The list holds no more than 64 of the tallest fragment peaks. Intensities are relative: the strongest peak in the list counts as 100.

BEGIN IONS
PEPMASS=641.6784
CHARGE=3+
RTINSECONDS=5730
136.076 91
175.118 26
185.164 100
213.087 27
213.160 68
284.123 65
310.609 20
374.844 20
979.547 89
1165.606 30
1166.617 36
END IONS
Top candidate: VLYPDAVGEPLAHWVTR
Match confidence: fairly confident, 90%
Modified residues: none | Chemical formula: C90H135N23O24 | Theoretical neutral mass: 1922.0050 Da | Error: +4.3 ppm | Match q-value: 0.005 | Residues whose order the peaks leave open: V1-L2, Y3-V7, G8-E9, P10-T16
Fragment assignments: {"175.118": "y1", "979.547": "y8", "1165.606": "y10", "213.160": "b2", "185.164": "a2", "213.087": "int(PD)", "284.123": "int(PDA)", "136.076": "immonium Y", "1166.617": "y10 13C"}

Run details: Sampled organism(s): Microbacterium sp. Recorded for this sample: strain: Viu2A. Protein cleavage by trypsin. Instrument = Q Exactive HF.